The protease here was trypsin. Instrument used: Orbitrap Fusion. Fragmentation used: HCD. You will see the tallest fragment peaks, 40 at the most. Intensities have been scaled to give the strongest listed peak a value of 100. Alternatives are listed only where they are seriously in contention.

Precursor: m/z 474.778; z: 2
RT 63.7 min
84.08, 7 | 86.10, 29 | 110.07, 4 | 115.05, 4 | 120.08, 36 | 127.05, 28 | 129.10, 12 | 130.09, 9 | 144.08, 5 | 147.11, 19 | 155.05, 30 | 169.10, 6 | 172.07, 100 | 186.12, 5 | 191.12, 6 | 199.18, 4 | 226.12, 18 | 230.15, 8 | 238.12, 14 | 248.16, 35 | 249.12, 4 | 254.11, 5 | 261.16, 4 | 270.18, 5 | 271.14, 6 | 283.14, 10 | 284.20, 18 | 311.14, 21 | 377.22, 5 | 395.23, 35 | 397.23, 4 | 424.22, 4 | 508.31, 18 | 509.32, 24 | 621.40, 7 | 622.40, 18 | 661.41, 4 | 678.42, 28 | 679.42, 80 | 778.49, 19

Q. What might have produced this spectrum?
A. {"GNVGLIFTK": "99%"}

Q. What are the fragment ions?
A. Imm-K-NH3 at 84.08, Imm-L/I at 86.10, Imm-F at 120.08, y1-H2O at 129.10, y1-NH3 at 130.09, a2 at 144.08, y1 at 147.11, b2-NH3 at 155.05, b2 at 172.07, y2-H2O at 230.15, y2 at 248.16, int(FT) at 249.12, b3-NH3 at 254.11, int(IF) at 261.16, int(VGL) at 270.18, b3 at 271.14, int(GLI) at 284.20, b4-NH3 at 311.14, y3-H2O at 377.22, y3 at 395.23, b5-NH3 at 424.22, y4 at 508.31, y5 at 621.40, y6 at 678.42

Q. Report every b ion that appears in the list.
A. b2 and b3.

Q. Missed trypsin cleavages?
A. The peptide contains none.

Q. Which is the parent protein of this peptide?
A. Large ribosomal subunit protein uL10z (RPP0A, O04204), residues 87 to 95; number of other genes with the same peptide: 6.